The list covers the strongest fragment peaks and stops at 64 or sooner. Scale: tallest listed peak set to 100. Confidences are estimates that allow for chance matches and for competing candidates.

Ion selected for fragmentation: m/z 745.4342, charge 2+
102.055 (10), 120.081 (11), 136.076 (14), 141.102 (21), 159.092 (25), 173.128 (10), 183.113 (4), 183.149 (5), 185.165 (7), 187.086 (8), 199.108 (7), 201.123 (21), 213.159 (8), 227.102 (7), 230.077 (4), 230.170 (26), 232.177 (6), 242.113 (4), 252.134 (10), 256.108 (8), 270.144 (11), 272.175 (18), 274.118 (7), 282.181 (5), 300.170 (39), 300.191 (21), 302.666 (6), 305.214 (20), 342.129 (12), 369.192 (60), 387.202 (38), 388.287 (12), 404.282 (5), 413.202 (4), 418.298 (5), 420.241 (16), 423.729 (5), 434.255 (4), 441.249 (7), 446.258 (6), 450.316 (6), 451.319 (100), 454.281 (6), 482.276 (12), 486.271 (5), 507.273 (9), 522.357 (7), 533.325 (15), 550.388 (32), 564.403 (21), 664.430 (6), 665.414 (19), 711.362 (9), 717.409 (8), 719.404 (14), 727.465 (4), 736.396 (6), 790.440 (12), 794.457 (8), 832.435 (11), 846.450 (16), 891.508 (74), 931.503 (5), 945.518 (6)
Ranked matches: {"LWSLVPEDVK[TMTpro]": 0.99}
Formula: C64[13C]7H113N13[15N]2O19 | Precursor error: +1.7 ppm | Share of listed intensity explained: 63% | Neutral mass: 1488.854 Da | Residues whose order the peaks leave open: L1-W2, L4-V5
Peak identities: {"imm(E)": 102.055, "imm(W)": 159.092, "SL-28 internal": 173.128, "SL-18 internal": 183.113, "LV-28 internal": 185.165, "PE-28 internal": 199.108, "SL internal": 201.123, "LV internal": 213.159, "PE internal": 227.102, "WS-18 internal": 256.108, "a2": 272.175, "WS internal": 274.118, "SLV-18 internal": 282.181, "b2": 300.170, "SLV internal": 300.191, "intact tag": 305.214, "PED internal": 342.129, "b3-18": 369.192, "b3": 387.202, "y5^2+": 446.258, "y1": 451.319, "b4-18": 482.276, "WSLV internal": 486.271, "y2": 550.388, "y3": 665.414, "y4": 794.457, "y5": 891.508}

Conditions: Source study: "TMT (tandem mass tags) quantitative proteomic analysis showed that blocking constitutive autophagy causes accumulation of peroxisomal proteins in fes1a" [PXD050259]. Species sampled: Arabidopsis thaliana. Recorded for this sample: material: seedlings; medium: MS solid medium. Proteins were subjected to digestion with trypsin. MS/MS on Q Exactive HF, fragmentation by HCD.